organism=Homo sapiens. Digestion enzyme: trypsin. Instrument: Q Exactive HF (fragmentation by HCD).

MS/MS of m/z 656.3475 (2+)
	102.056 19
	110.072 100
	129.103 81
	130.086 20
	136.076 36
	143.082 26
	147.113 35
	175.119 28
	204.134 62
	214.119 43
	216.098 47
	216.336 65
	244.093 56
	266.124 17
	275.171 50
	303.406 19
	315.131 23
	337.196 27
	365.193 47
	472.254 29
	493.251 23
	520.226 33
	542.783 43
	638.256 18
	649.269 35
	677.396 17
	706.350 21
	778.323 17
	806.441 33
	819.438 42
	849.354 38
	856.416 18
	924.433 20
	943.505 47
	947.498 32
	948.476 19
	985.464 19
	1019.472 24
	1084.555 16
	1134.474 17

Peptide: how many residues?
Number of residues: 13.

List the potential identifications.
GAVHQLCQSLAGK (99%)

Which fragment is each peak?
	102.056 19 [n/a]
	110.072 100 [H immonium]
	129.103 81 [y1-H2O]
	130.086 20 [y1-NH3]
	136.076 36 [n/a]
	143.082 26 [n/a]
	147.113 35 [y1]
	175.119 28 [n/a]
	204.134 62 [y2]
	214.119 43 [n/a]
	216.098 47 [n/a]
	216.336 65 [n/a]
	244.093 56 [n/a]
	266.124 17 [n/a]
	275.171 50 [y3]
	303.406 19 [n/a]
	315.131 23 [n/a]
	337.196 27 [a4]
	365.193 47 [b4]
	472.254 29 [n/a]
	493.251 23 [b5]
	520.226 33 [n/a]
	542.783 43 [y10++]
	638.256 18 [n/a]
	649.269 35 [n/a]
	677.396 17 [n/a]
	706.350 21 [y7]
	778.323 17 [n/a]
	806.441 33 [n/a]
	819.438 42 [y8]
	849.354 38 [n/a]
	856.416 18 [n/a]
	924.433 20 [b9]
	943.505 47 [n/a]
	947.498 32 [y9]
	948.476 19 [n/a]
	985.464 19 [n/a]
	1019.472 24 [n/a]
	1084.555 16 [y10]
	1134.474 17 [n/a]

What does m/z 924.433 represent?
m/z 924.433 = b9; the first 9 residues (GAVHQLCQS), charge 1+.

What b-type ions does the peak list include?
b4, b5 and b9.

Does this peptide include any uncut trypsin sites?
No missed sites.